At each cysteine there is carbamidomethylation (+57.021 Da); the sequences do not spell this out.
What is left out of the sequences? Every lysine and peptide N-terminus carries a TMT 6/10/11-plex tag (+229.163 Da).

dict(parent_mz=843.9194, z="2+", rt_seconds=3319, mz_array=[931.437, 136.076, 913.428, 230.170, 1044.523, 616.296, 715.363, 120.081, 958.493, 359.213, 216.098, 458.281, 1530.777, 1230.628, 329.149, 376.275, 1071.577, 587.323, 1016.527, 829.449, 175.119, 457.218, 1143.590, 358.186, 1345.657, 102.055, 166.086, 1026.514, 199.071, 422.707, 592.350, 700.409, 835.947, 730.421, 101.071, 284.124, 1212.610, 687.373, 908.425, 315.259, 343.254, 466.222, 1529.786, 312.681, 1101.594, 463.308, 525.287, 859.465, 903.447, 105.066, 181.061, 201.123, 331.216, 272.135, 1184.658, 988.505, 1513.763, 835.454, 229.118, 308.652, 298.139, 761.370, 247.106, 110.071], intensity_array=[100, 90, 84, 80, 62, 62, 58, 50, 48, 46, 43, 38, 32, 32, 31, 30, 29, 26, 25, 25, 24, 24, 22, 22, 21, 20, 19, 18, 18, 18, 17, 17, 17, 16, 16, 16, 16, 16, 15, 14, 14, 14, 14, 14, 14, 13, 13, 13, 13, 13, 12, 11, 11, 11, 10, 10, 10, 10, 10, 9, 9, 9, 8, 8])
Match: EPCVESLVSQYF
How sure: 99%
Theoretical neutral mass: 1685.8174 Da | Explained intensity: 57% | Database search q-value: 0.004 | Peptide ends: one end was not made by the enzyme
Interpreted peaks: 166.086 y1 | 329.149 y2 | 359.213 b1 | 616.296 b3 | 715.363 b4 | 931.437 b6 | 1044.523 b7 | 1143.590 b8 | 1230.628 b9 | 913.428 b6-H2O | 1026.514 b7-H2O | 1212.610 b9-H2O | 331.216 a1 | 687.373 a4 | 903.447 a6 | 1016.527 a7 | 201.123 int(SL) | 216.098 int(SQ) | 229.118 int(VE) | 101.071 Q immonium | 102.055 E immonium | 120.081 F immonium | 136.076 Y immonium | 230.170 cleaved tag

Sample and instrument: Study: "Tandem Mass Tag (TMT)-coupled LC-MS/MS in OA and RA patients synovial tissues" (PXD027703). The sample material stems from Homo sapiens. The sample: run type: fraction series; material: synovial tissue; mixed groups: rheumatoid arthritis pools and osteoarthritis pools; extract: high pH reversed-phase peptide fraction. The digest was prepared with trypsin. Mass spectrometer: Q Exactive. Fragmentation method: HCD.